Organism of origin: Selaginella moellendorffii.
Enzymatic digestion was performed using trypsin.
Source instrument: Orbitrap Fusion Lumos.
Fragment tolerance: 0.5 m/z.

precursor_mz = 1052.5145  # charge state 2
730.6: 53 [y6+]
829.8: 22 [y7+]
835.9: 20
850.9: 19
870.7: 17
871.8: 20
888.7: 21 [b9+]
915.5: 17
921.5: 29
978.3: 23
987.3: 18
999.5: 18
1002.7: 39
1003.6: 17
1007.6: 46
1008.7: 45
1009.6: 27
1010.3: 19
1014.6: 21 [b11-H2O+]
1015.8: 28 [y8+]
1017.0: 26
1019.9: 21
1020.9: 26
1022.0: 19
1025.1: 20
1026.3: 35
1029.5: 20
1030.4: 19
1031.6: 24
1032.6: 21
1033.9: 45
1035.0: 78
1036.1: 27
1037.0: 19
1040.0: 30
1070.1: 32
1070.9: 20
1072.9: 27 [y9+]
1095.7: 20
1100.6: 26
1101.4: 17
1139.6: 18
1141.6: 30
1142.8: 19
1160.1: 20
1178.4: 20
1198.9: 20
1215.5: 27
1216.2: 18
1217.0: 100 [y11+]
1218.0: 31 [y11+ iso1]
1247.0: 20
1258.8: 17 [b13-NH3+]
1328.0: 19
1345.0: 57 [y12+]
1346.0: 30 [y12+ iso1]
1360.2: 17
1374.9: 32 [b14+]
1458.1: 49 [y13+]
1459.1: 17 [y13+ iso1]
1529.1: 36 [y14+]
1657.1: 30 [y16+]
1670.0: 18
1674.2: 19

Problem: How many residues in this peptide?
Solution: 20 amino acid residues.

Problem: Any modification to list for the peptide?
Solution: Yes, it is modified: oxidation on M1.

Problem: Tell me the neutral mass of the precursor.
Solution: It is 2103.014 Da, since (m/z − 1.00728) × 2 gives that value.

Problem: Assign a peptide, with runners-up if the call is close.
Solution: M(ox)NADGAALQGSGWVWLGLNK, probability 0.99

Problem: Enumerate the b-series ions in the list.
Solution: b9 and b14.

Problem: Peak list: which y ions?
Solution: y6, y7, y8, y9, y11, y12, y13, y14 and y16.